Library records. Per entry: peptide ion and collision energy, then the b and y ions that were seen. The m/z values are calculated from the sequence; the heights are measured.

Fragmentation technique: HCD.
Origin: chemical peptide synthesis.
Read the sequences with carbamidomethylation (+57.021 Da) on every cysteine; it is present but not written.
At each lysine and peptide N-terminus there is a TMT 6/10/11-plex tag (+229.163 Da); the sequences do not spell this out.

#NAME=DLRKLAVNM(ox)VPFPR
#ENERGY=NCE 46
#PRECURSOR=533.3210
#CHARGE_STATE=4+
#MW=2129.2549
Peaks
175.119 ... 25% y(1)
210.124 ... 1% y(3)++
258.650 ... 6% y(4)++
272.172 ... 33% y(2)
307.695 ... 3% b(3)++
324.552 ... 1% b(4)+++
345.197 ... 58% b(1)
362.246 ... 3% b(5)+++
385.925 ... 7% b(6)+++
418.948 ... 6% b(7)+++
419.240 ... 13% y(3)
456.962 ... 58% b(8)+++
458.281 ... 4% b(2)
486.324 ... 2% b(4)++
505.974 ... 5% b(9)+++
506.301 ... 5% y(11)+++
516.293 ... 100% y(4)
542.866 ... 4% b(5)++
578.384 ... 11% b(6)++
615.361 ... 8% y(5)
627.919 ... 10% b(7)++
684.940 ... 48% b(8)++
758.458 ... 2% b(9)++

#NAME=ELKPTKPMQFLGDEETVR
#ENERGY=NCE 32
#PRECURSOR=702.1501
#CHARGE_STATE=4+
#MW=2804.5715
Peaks
175.119 ... 52% y(1)
359.213 ... 10% b(1)
375.235 ... 20% y(3)
415.281 ... 38% b(3)++
462.309 ... 22% b(6)+++
472.297 ... 5% b(2)
504.278 ... 15% y(4)
538.340 ... 20% b(8)+++
581.026 ... 50% b(9)+++
630.049 ... 70% b(10)+++
633.320 ... 50% y(5)
667.744 ... 65% b(11)+++
686.751 ... 15% b(12)+++
725.093 ... 100% b(13)+++
768.108 ... 48% b(14)+++
778.768 ... 10% y(16)+++
805.369 ... 45% y(7)
811.122 ... 48% b(15)+++
816.463 ... 25% y(17)+++
844.804 ... 32% b(16)+++
871.036 ... 8% b(9)++
877.827 ... 27% b(17)+++
918.453 ... 22% y(8)
989.019 ... 30% y(15)++
1065.521 ... 18% y(9)
1193.580 ... 8% y(10)
1421.673 ... 10% y(12)

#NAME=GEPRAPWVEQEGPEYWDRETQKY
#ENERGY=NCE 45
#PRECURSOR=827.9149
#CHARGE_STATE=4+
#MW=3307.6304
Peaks
182.081 ... 4% y(1)
287.192 ... 24% b(1)
335.198 ... 41% b(4)++
370.716 ... 5% b(5)++
416.234 ... 100% b(2)
419.243 ... 6% b(6)++
512.282 ... 16% b(7)++
513.287 ... 7% b(3)
527.298 ... 22% y(6)++
539.339 ... 18% y(2)
561.817 ... 14% b(8)++
626.338 ... 23% b(9)++
667.398 ... 8% y(3)
669.388 ... 6% b(4)
677.851 ... 4% y(8)++
690.367 ... 17% b(10)++
740.425 ... 1% b(5)
754.888 ... 11% b(11)++
759.383 ... 6% y(9)++
768.445 ... 11% y(4)
783.399 ... 17% b(12)++
831.925 ... 2% b(13)++
896.447 ... 13% b(14)++
897.488 ... 14% y(5)
900.941 ... 6% y(12)++
965.463 ... 4% y(13)++
977.978 ... 2% b(15)++
1023.557 ... 2% b(7)
1053.589 ... 2% y(6)
1122.626 ... 2% b(8)
1251.668 ... 3% b(9)

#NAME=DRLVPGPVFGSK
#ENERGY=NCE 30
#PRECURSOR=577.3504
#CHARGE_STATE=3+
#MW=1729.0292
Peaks
251.153 ... 5% b(2)++
307.695 ... 6% b(3)++
334.202 ... 10% y(4)++
345.197 ... 12% b(1)
357.229 ... 29% b(4)++
376.276 ... 23% y(1)
405.755 ... 10% b(5)++
432.263 ... 14% y(6)++
434.266 ... 24% b(6)++
463.308 ... 27% y(2)
482.793 ... 37% b(7)++
509.300 ... 40% y(8)++
520.329 ... 100% y(3)
532.327 ... 83% b(8)++
558.834 ... 5% y(9)++
605.861 ... 51% b(9)++
634.372 ... 15% b(10)++
667.398 ... 88% y(4)
677.888 ... 6% b(11)++
693.427 ... 8% y(11)++
713.451 ... 20% b(4)
766.466 ... 11% y(5)
863.519 ... 4% y(6)
867.525 ... 11% b(6)
920.540 ... 5% y(7)
1017.593 ... 7% y(8)
1063.646 ... 9% b(8)

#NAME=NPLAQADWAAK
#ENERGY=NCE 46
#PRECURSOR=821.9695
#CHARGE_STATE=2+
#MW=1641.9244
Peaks
344.213 ... 100% b(1)
376.276 ... 41% y(1)
410.232 ... 7% y(5)++
441.266 ... 28% b(2)
447.313 ... 26% y(2)
518.350 ... 19% y(3)
554.350 ... 23% b(3)
625.387 ... 13% b(4)
704.429 ... 12% y(4)
753.446 ... 4% b(5)
819.456 ... 3% y(5)
824.483 ... 1% b(6)
890.493 ... 2% y(6)
939.510 ... 6% b(7)

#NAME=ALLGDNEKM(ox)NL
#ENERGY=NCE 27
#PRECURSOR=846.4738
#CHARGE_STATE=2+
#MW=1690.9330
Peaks
301.207 ... 39% b(1)
414.291 ... 60% b(2)
527.375 ... 70% b(3)
584.397 ... 12% b(4)
650.387 ... 22% b(8)++
696.374 ... 9% y(10)++
699.424 ... 100% b(5)
723.905 ... 30% b(9)++
750.438 ... 25% y(4)
780.926 ... 49% b(10)++
813.467 ... 11% b(6)
879.481 ... 7% y(5)
942.509 ... 20% b(7)
993.524 ... 59% y(6)
1165.572 ... 40% y(8)
1278.656 ... 22% y(9)
1391.740 ... 12% y(10)

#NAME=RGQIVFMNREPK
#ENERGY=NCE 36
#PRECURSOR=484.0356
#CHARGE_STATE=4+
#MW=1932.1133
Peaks
193.639 ... 7% b(1)++
222.150 ... 3% b(2)++
237.168 ... 13% y(2)++
286.179 ... 15% b(3)++
342.721 ... 19% b(4)++
376.276 ... 26% y(1)
392.256 ... 29% b(5)++
436.761 ... 8% y(5)++
443.293 ... 11% b(2)
444.590 ... 26% b(9)+++
465.790 ... 63% b(6)++
473.328 ... 100% y(2)
487.605 ... 22% b(10)+++
502.281 ... 35% y(6)++
531.310 ... 27% b(7)++
575.816 ... 90% y(7)++
588.331 ... 28% b(8)++
602.371 ... 30% y(3)
625.350 ... 61% y(8)++
681.892 ... 13% y(9)++
684.435 ... 7% b(4)
774.432 ... 6% y(11)++
783.504 ... 4% b(5)

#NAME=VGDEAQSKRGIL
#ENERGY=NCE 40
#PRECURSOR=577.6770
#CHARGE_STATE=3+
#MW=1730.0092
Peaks
132.102 ... 10% y(1)
245.186 ... 3% y(2)
329.239 ... 29% b(1)
386.260 ... 10% b(2)
408.287 ... 4% y(5)++
451.803 ... 4% y(6)++
458.309 ... 6% y(4)
501.287 ... 100% b(3)
515.832 ... 4% y(7)++
551.351 ... 38% y(8)++
615.872 ... 59% y(9)++
630.330 ... 55% b(4)
637.361 ... 12% b(8)++
673.385 ... 9% y(10)++
701.367 ... 23% b(5)
701.896 ... 28% y(11)++
829.425 ... 6% b(6)
902.598 ... 3% y(6)
916.457 ... 3% b(7)
1030.657 ... 2% y(7)
1345.764 ... 3% y(10)

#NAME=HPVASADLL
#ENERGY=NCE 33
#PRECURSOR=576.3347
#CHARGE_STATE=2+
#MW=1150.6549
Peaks
132.102 ... 2% y(1)
245.186 ... 7% y(2)
317.697 ... 18% b(4)++
361.213 ... 12% b(5)++
367.229 ... 21% b(1)
396.732 ... 3% b(6)++
454.245 ... 100% b(7)++
464.282 ... 1% b(2)
510.787 ... 3% b(8)++
563.350 ... 12% b(3)
634.387 ... 5% b(4)
721.419 ... 2% b(5)
792.457 ... 2% b(6)
907.484 ... 21% b(7)
1020.568 ... 2% b(8)

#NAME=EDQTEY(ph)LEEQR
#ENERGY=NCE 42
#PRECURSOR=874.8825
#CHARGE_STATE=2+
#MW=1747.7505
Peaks
175.119 ... 76% y(1)
303.178 ... 91% y(2)
359.213 ... 38% b(1)
432.220 ... 27% y(3)
474.240 ... 100% b(2)
561.263 ... 9% y(4)
602.298 ... 30% b(3)
674.347 ... 10% y(5)
703.346 ... 22% b(4)
832.389 ... 66% b(5)
917.376 ... 8% y(6)
1075.418 ... 23% b(6)
1147.467 ... 6% y(8)
1275.525 ... 4% y(9)

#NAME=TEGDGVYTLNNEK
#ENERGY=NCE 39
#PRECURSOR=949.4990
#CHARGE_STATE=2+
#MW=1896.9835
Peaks
331.218 ... 85% b(1)
376.276 ... 89% y(1)
460.260 ... 36% b(2)
505.318 ... 21% y(2)
517.282 ... 10% b(3)
619.361 ... 23% y(3)
632.309 ... 100% b(4)
689.330 ... 35% b(5)
733.404 ... 24% y(4)
788.399 ... 37% b(6)
846.488 ... 12% y(5)
947.536 ... 13% y(6)
951.462 ... 18% b(7)
1052.510 ... 11% b(8)
1110.599 ... 11% y(7)
1266.689 ... 18% y(9)
1279.637 ... 6% b(10)
1522.722 ... 5% b(12)

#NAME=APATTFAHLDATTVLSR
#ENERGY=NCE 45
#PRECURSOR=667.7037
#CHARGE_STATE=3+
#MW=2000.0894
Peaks
175.119 ... 44% y(1)
262.151 ... 12% y(2)
301.207 ... 100% b(1)
375.235 ... 8% y(3)
398.260 ... 7% b(2)
469.297 ... 28% b(3)
474.303 ... 5% y(4)
513.782 ... 4% b(8)++
570.345 ... 29% b(4)
575.351 ... 5% y(5)
627.838 ... 5% b(10)++
671.393 ... 45% b(5)
676.399 ... 5% y(6)
747.436 ... 25% y(7)
818.461 ... 23% b(6)
862.463 ... 19% y(8)
889.498 ... 16% b(7)
975.547 ... 12% y(9)
1112.606 ... 3% y(10)
1183.643 ... 1% y(11)

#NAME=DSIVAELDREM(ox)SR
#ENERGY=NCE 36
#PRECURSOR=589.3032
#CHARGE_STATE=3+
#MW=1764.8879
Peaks
175.119 ... 31% y(1)
262.151 ... 16% y(2)
345.197 ... 30% b(1)
347.669 ... 32% y(5)++
405.182 ... 2% y(6)++
409.186 ... 5% y(3)
432.229 ... 28% b(2)
461.724 ... 24% y(7)++
538.229 ... 3% y(4)
545.313 ... 100% b(3)
614.840 ... 17% b(9)++
644.382 ... 68% b(4)
679.362 ... 67% b(10)++
711.356 ... 12% y(12)++
715.419 ... 47% b(5)
752.879 ... 2% b(11)++
796.395 ... 8% b(12)++
844.461 ... 52% b(6)
957.545 ... 3% b(7)
1072.572 ... 26% b(8)

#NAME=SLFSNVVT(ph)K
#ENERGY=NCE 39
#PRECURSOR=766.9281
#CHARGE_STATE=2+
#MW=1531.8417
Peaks
317.202 ... 83% b(1)
376.276 ... 100% y(1)
430.286 ... 78% b(2)
577.355 ... 47% b(3)
664.387 ... 32% b(4)
778.430 ... 71% b(5)
877.498 ... 46% b(6)
976.567 ... 18% b(7)